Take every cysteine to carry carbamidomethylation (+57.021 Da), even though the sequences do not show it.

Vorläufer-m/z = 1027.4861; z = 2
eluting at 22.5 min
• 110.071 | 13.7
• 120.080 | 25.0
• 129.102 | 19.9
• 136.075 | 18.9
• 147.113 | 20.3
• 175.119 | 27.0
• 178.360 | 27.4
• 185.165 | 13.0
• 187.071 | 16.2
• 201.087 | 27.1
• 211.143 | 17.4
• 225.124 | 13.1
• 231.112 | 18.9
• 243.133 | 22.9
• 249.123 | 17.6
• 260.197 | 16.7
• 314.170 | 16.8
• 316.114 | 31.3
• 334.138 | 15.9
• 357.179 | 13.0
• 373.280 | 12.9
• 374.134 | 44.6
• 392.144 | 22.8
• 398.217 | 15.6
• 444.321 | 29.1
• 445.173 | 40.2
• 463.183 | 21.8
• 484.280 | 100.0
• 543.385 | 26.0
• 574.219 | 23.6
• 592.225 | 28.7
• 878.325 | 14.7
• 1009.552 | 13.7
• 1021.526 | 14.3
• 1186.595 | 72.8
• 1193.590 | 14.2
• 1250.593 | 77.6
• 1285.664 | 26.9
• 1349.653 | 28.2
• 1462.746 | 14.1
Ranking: {"EFDAELVGGDEM[Oxidation]SDVALLK": 0.99}
Theoretical neutral mass: 2052.9562 Da
Error: +0.7 ppm
Intensity explained: 70%
Bonds covered: 11 of 18
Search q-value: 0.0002
Residues whose order the peaks leave open: E1-D3, G8-D10, E11-D14
Matched peaks: {"imm(F)": 120.080, "y1-H2O": 129.102, "y1": 147.113, "internal DA": 187.071, "internal AE": 201.087, "internal EL-H2O": 225.124, "internal EL": 243.133, "a2": 249.123, "y2": 260.197, "internal AEL": 314.170, "internal DAE": 316.114, "internal FDA": 334.138, "y3": 373.280, "b3-H2O": 374.134, "b3": 392.144, "y4": 444.321, "b4-H2O": 445.173, "b4": 463.183, "y5": 543.385, "b5-H2O": 574.219, "b5": 592.225, "y9": 1021.526, "y12-CH4SO": 1186.595, "y12": 1250.593, "y13-CH4SO": 1285.664, "y13": 1349.653, "y14": 1462.746}

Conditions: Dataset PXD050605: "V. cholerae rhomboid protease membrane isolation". Origin (species): Vibrio cholerae O1 biovar El Tor str. N16961. Enzymatic digestion was performed using trypsin. The data come from Orbitrap Fusion Lumos.